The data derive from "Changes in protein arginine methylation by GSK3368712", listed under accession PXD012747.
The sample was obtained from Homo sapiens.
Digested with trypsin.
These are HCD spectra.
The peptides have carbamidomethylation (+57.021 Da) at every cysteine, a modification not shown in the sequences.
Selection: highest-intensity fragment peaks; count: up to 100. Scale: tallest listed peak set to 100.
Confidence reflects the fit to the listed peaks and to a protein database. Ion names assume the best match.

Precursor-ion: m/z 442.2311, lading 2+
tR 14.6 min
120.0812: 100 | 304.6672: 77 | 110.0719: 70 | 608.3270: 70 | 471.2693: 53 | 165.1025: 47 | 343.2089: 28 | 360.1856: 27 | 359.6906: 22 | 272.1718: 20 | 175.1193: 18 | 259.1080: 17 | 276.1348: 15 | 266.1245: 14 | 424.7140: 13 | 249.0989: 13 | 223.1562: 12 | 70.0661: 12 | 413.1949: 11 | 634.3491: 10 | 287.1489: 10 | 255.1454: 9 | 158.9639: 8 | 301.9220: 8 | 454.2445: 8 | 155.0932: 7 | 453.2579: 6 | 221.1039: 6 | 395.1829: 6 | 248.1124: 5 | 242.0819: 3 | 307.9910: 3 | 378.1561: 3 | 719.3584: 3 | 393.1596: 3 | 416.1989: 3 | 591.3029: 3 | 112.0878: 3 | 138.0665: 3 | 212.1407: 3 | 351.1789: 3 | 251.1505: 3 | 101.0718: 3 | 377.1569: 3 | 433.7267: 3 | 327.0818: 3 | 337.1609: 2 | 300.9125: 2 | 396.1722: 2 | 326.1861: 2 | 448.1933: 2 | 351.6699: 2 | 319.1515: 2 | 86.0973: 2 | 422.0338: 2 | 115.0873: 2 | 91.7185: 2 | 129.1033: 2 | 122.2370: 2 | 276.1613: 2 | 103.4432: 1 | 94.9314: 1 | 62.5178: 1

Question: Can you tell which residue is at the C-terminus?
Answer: Residue: arginine (R).

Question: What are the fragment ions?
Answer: 175.12 y1 +R, 272.17 y2 +P, 343.21 y3 +A, 471.27 y4 +Q, 608.33 y5 +H, 304.67 y5²⁺, 276.13 b2 +FQ, 413.19 b3 +H, 255.15 y2-NH3, 326.19 y3-NH3, 453.26 y4-H2O, 454.24 y4-NH3, 591.30 y5-NH3, 719.36 y6-NH3, 360.19 y6-NH3²⁺, 259.11 b2-NH3, 395.18 b3-H2O, 266.12 internal QH, 337.16 internal HQA, 70.07 imm(P), 101.07 imm(Q), 110.07 imm(H), 112.09 imm(R-NH3), 120.08 imm(F)

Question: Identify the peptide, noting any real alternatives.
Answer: FQHQAPR
P(correct): 0.99